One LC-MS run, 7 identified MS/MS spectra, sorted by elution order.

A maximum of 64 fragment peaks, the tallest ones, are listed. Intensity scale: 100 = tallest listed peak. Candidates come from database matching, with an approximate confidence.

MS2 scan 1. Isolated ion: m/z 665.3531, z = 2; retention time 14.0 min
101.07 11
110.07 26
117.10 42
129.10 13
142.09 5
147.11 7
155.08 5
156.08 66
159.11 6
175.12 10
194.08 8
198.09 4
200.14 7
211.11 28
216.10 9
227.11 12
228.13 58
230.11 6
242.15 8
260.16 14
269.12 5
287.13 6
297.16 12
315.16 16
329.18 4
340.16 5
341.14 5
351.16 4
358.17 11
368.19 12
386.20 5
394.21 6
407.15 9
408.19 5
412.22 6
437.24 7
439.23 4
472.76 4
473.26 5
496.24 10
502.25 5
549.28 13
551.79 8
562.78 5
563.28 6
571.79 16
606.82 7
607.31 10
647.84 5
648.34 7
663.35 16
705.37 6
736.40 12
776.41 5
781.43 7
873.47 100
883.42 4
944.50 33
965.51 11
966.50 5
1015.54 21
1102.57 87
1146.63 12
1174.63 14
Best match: VQSAAPARPGPAAH, 99%
Annotated peaks:
101.07 11 immonium Q
110.07 26 immonium H
117.10 42 ?
129.10 13 ?
142.09 5 ?
147.11 7 ?
155.08 5 internal PG
156.08 66 y1+
159.11 6 ?
175.12 10 ?
194.08 8 ?
198.09 4 internal QS-H2O
200.14 7 a2+
211.11 28 b2-NH3+
216.10 9 internal QS
227.11 12 y2+
228.13 58 b2+
230.11 6 internal SAA
242.15 8 ?
260.16 14 ?
269.12 5 internal QSA-H2O
287.13 6 internal QSA
297.16 12 b3-H2O+
315.16 16 b3+
329.18 4 ?
340.16 5 ?
341.14 5 ?
351.16 4 ?
358.17 11 internal QSAA
368.19 12 b4-H2O+
386.20 5 b4+
394.21 6 internal PGPAA
407.15 9 ?
408.19 5 ?
412.22 6 ?
437.24 7 y9++
439.23 4 b5-H2O+
472.76 4 y10++
473.26 5 y10++ isotope
496.24 10 ?
502.25 5 ?
549.28 13 y6+
551.79 8 y12++
562.78 5 ?
563.28 6 ?
571.79 16 ?
606.82 7 y13-H2O++
607.31 10 b7-H2O+
647.84 5 ?
648.34 7 ?
663.35 16 ?
705.37 6 y7+
736.40 12 ?
776.41 5 y8+
781.43 7 b8+
873.47 100 y9+
883.42 4 ?
944.50 33 y10+
965.51 11 ?
966.50 5 ?
1015.54 21 y11+
1102.57 87 y12+
1146.63 12 a13+
1174.63 14 b13+

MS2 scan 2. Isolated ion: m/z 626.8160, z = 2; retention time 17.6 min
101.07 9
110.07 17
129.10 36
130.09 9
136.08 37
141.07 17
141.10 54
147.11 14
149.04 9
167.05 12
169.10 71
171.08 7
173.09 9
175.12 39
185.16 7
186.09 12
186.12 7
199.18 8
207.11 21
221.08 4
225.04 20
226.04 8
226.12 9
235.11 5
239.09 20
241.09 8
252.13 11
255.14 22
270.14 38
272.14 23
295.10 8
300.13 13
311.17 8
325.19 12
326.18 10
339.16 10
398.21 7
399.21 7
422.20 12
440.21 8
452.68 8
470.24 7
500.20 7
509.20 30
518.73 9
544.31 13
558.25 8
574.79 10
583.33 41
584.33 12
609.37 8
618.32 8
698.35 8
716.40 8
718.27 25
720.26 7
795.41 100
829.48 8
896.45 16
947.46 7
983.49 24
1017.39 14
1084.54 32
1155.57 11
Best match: PATSTPDLASHR, 99%
Annotated peaks:
101.07 9 ?
110.07 17 immonium H
129.10 36 ?
130.09 9 ?
136.08 37 ?
141.07 17 ?
141.10 54 a2+
147.11 14 ?
149.04 9 ?
167.05 12 ?
169.10 71 b2+
171.08 7 ?
173.09 9 internal AT
175.12 39 y1+
185.16 7 ?
186.09 12 ?
186.12 7 ?
199.18 8 ?
207.11 21 ?
221.08 4 ?
225.04 20 ?
226.04 8 ?
226.12 9 ?
235.11 5 ?
239.09 20 ?
241.09 8 ?
252.13 11 b3-H2O+
255.14 22 ?
270.14 38 b3+
272.14 23 ?
295.10 8 ?
300.13 13 ?
311.17 8 ?
325.19 12 ?
326.18 10 ?
339.16 10 b4-H2O+
398.21 7 y7++
399.21 7 y3+
422.20 12 ?
440.21 8 b5-H2O+
452.68 8 ?
470.24 7 y4+
500.20 7 ?
509.20 30 ?
518.73 9 ?
544.31 13 ?
558.25 8 ?
574.79 10 ?
583.33 41 y5+
584.33 12 ?
609.37 8 ?
618.32 8 ?
698.35 8 y6+
716.40 8 ?
718.27 25 ?
720.26 7 ?
795.41 100 y7+
829.48 8 ?
896.45 16 y8+
947.46 7 ?
983.49 24 y9+
1017.39 14 ?
1084.54 32 y10+
1155.57 11 y11+

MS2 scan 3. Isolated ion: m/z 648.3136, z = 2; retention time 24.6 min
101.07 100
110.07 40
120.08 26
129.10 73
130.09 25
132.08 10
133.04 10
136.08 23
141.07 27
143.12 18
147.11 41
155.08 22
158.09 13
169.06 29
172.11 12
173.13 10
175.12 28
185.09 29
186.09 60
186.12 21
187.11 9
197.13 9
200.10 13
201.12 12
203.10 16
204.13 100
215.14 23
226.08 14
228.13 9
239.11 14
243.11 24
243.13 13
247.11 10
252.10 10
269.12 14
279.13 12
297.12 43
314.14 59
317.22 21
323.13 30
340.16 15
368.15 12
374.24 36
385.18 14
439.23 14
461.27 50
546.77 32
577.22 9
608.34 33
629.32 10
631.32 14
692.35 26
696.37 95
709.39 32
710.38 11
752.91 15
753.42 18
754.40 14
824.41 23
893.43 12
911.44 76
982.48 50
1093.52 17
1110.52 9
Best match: ANQASDTFSGIGK, 99%
Annotated peaks:
101.07 100 immonium Q
110.07 40 ?
120.08 26 immonium F
129.10 73 y1-H2O+
130.09 25 y1-NH3+
132.08 10 ?
133.04 10 ?
136.08 23 ?
141.07 27 ?
143.12 18 ?
147.11 41 y1+
155.08 22 ?
158.09 13 a2+
169.06 29 b2-NH3+
172.11 12 internal QA-CO
173.13 10 ?
175.12 28 ?
185.09 29 ?
186.09 60 b2+
186.12 21 y2-H2O+
187.11 9 y2-NH3+
197.13 9 ?
200.10 13 internal QA
201.12 12 ?
203.10 16 ?
204.13 100 y2+
215.14 23 ?
226.08 14 ?
228.13 9 internal GIG
239.11 14 ?
243.11 24 internal NQ
243.13 13 ?
247.11 10 ?
252.10 10 ?
269.12 14 ?
279.13 12 ?
297.12 43 b3-NH3+
314.14 59 b3+
317.22 21 y3+
323.13 30 ?
340.16 15 ?
368.15 12 b4-NH3+
374.24 36 y4+
385.18 14 b4+
439.23 14 ?
461.27 50 y5+
546.77 32 y11-H2O++
577.22 9 ?
608.34 33 y6+
629.32 10 ?
631.32 14 ?
692.35 26 y7-NH3+
696.37 95 ?
709.39 32 y7+
710.38 11 ?
752.91 15 ?
753.42 18 ?
754.40 14 ?
824.41 23 y8+
893.43 12 y9-H2O+
911.44 76 y9+
982.48 50 y10+
1093.52 17 y11-NH3+
1110.52 9 ?

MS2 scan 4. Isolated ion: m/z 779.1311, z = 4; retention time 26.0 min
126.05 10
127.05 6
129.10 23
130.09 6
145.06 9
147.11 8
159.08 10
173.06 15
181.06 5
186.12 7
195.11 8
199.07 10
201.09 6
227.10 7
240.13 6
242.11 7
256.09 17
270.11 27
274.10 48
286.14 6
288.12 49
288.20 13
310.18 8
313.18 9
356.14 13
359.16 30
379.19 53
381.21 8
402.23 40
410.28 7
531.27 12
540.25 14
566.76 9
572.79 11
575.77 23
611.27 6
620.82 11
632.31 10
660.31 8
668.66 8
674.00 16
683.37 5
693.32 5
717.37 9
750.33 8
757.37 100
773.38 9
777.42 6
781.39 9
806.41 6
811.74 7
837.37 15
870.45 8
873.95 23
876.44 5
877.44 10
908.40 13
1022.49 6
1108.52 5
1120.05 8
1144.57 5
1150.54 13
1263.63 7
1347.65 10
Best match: (+42.01)-SSAAEPPPPPPPESAPSKPAASIASGGSNSSNK, 90%
Annotated peaks:
126.05 10 ?
127.05 6 ?
129.10 23 y1-H2O+
130.09 6 y1-NH3+
145.06 9 ?
147.11 8 y1+
159.08 10 ?
173.06 15 ?
181.06 5 ?
186.12 7 ?
195.11 8 ?
199.07 10 b2-H2O+
201.09 6 ?
227.10 7 ?
240.13 6 internal PAA
242.11 7 ?
256.09 17 ?
270.11 27 b3-H2O+
274.10 48 ?
286.14 6 ?
288.12 49 b3+
288.20 13 ?
310.18 8 ?
313.18 9 internal PSK
356.14 13 ?
359.16 30 b4+
379.19 53 ?
381.21 8 ?
402.23 40 ?
410.28 7 ?
531.27 12 ?
540.25 14 ?
566.76 9 ?
572.79 11 ?
575.77 23 ?
611.27 6 ?
620.82 11 ?
632.31 10 ?
660.31 8 ?
668.66 8 ?
674.00 16 ?
683.37 5 ?
693.32 5 y7+
717.37 9 ?
750.33 8 y8+
757.37 100 ?
773.38 9 y17-NH3++
777.42 6 ?
781.39 9 ?
806.41 6 ?
811.74 7 ?
837.37 15 y9+
870.45 8 ?
873.95 23 ?
876.44 5 ?
877.44 10 ?
908.40 13 y10+
1022.49 6 y22++
1108.52 5 y12+
1120.05 8 ?
1144.57 5 ?
1150.54 13 ?
1263.63 7 ?
1347.65 10 y15+

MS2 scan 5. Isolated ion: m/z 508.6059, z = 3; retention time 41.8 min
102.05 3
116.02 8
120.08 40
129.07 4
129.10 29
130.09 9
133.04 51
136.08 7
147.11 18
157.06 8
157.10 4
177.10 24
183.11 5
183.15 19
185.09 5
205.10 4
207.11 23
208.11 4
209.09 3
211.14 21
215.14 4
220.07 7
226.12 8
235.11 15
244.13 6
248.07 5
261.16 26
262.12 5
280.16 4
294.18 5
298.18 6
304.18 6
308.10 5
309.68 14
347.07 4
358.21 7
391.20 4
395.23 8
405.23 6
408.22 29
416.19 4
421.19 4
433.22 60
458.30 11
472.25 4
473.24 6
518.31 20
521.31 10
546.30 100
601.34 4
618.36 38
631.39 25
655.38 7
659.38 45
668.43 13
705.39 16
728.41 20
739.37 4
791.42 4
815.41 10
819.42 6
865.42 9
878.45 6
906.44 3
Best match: RFELLC(+57.02)SPLFNK, 99%
Annotated peaks:
102.05 3 immonium E
116.02 8 ?
120.08 40 immonium F
129.07 4 ?
129.10 29 y1-H2O+
130.09 9 y1-NH3+
133.04 51 immonium C(cam)
136.08 7 ?
147.11 18 y1+
157.06 8 ?
157.10 4 internal SP-CO
177.10 24 ?
183.11 5 ?
183.15 19 internal PL-CO
185.09 5 internal SP
205.10 4 ?
207.11 23 ?
208.11 4 b3-H2O++
209.09 3 ?
211.14 21 internal PL
215.14 4 ?
220.07 7 internal C(+57.02)S-CO
226.12 8 ?
235.11 15 ?
244.13 6 y2-NH3+
248.07 5 internal C(+57.02)S
261.16 26 y2+
262.12 5 internal FN
280.16 4 internal SPL-H2O
294.18 5 ?
298.18 6 internal SPL
304.18 6 b2+
308.10 5 ?
309.68 14 y5++
347.07 4 ?
358.21 7 internal PLF
391.20 4 y3-NH3+
395.23 8 ?
405.23 6 a3+
408.22 29 y3+
416.19 4 b3-NH3+
421.19 4 ?
433.22 60 b3+
458.30 11 ?
472.25 4 internal PLFN
473.24 6 ?
518.31 20 a4+
521.31 10 y4+
546.30 100 b4+
601.34 4 y5-NH3+
618.36 38 y5+
631.39 25 a5+
655.38 7 ?
659.38 45 b5+
668.43 13 ?
705.39 16 y6+
728.41 20 ?
739.37 4 ?
791.42 4 a6+
815.41 10 ?
819.42 6 b6+
865.42 9 y7+
878.45 6 a7+
906.44 3 b7+

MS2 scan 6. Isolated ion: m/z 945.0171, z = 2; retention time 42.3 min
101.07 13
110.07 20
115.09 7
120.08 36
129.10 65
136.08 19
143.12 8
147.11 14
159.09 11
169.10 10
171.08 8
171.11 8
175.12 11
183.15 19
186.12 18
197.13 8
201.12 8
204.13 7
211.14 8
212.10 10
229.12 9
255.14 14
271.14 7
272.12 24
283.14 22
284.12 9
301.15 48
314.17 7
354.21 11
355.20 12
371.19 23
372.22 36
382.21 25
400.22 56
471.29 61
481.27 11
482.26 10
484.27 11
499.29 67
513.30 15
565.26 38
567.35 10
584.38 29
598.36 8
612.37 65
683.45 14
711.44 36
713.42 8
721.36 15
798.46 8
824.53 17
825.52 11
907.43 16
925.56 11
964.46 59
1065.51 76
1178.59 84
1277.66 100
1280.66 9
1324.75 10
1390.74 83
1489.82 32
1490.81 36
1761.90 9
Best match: KGDVVIVLTGWRPGSGFT, 99%
Annotated peaks:
101.07 13 ?
110.07 20 ?
115.09 7 ?
120.08 36 immonium F
129.10 65 ?
136.08 19 ?
143.12 8 ?
147.11 14 ?
159.09 11 immonium W
169.10 10 b2-NH3+
171.08 8 ?
171.11 8 ?
175.12 11 ?
183.15 19 ?
186.12 18 b2+
197.13 8 ?
201.12 8 ?
204.13 7 ?
211.14 8 ?
212.10 10 ?
229.12 9 ?
255.14 14 ?
271.14 7 ?
272.12 24 internal GDV
283.14 22 b3-H2O+
284.12 9 b3-NH3+
301.15 48 b3+
314.17 7 internal DVV
354.21 11 ?
355.20 12 ?
371.19 23 internal GDVV
372.22 36 a4+
382.21 25 b4-H2O+
400.22 56 b4+
471.29 61 a5+
481.27 11 b5-H2O+
482.26 10 ?
484.27 11 ?
499.29 67 b5+
513.30 15 ?
565.26 38 y6+
567.35 10 ?
584.38 29 a6+
598.36 8 ?
612.37 65 b6+
683.45 14 ?
711.44 36 b7+
713.42 8 ?
721.36 15 y7+
798.46 8 ?
824.53 17 b8+
825.52 11 ?
907.43 16 y8+
925.56 11 b9+
964.46 59 y9+
1065.51 76 y10+
1178.59 84 y11+
1277.66 100 y12+
1280.66 9 ?
1324.75 10 ?
1390.74 83 y13+
1489.82 32 y14+
1490.81 36 ?
1761.90 9 ?

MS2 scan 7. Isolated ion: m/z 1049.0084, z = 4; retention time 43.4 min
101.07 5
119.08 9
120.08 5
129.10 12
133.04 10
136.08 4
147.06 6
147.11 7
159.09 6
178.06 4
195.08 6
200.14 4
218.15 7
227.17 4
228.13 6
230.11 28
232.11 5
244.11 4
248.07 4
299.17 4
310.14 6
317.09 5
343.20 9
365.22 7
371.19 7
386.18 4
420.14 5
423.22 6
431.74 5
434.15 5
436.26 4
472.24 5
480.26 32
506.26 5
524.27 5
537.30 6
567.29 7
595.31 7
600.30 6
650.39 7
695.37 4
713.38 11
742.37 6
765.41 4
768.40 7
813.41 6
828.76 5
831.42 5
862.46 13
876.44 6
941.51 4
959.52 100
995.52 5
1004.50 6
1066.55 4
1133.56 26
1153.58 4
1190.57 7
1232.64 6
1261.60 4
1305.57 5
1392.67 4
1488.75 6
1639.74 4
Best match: TQLEQLYQWAQVK(+43.01)PNSNQVNLASC(+57.02)C(+57.02)VMPPDLTAFAK, 99%
Annotated peaks:
101.07 5 immonium Q
119.08 9 ?
120.08 5 immonium F
129.10 12 y1-H2O+
133.04 10 immonium C(cam)
136.08 4 immonium Y
147.06 6 ?
147.11 7 y1+
159.09 6 immonium W
178.06 4 ?
195.08 6 ?
200.14 4 y2-H2O+
218.15 7 y2+
227.17 4 ?
228.13 6 internal QV
230.11 28 b2+
232.11 5 ?
244.11 4 ?
248.07 4 internal SC(+57.02)
299.17 4 internal AQV
310.14 6 internal PPD
317.09 5 ?
343.20 9 b3+
365.22 7 y3+
371.19 7 internal QLE
386.18 4 internal QWA
420.14 5 internal C(+57.02)C(+57.02)V
423.22 6 y8-NH3++
431.74 5 y8++
434.15 5 ?
436.26 4 y4+
472.24 5 b4+
480.26 32 y9++
506.26 5 ?
524.27 5 internal PPDLT
537.30 6 y5+
567.29 7 ?
595.31 7 internal PPDLTA
600.30 6 b5+
650.39 7 y6+
695.37 4 b6-H2O+
713.38 11 b6+
742.37 6 ?
765.41 4 y7+
768.40 7 ?
813.41 6 ?
828.76 5 ?
831.42 5 ?
862.46 13 y8+
876.44 6 b7+
941.51 4 y9-H2O+
959.52 100 y9+
995.52 5 ?
1004.50 6 b8+
1066.55 4 ?
1133.56 26 ?
1153.58 4 ?
1190.57 7 b9+
1232.64 6 ?
1261.60 4 ?
1305.57 5 ?
1392.67 4 ?
1488.75 6 b12+
1639.74 4 ?

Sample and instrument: The analysed material came from Homo sapiens. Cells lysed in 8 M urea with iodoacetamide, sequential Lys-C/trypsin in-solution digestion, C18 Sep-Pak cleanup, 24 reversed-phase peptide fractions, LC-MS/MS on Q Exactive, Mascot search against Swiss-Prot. The sample: run type: fraction series; strain: MHCC97H; material: cells; health: hepatocellular carcinoma; method: Q Exactive, data-dependent LC-MS/MS. Dissociation method: HCD.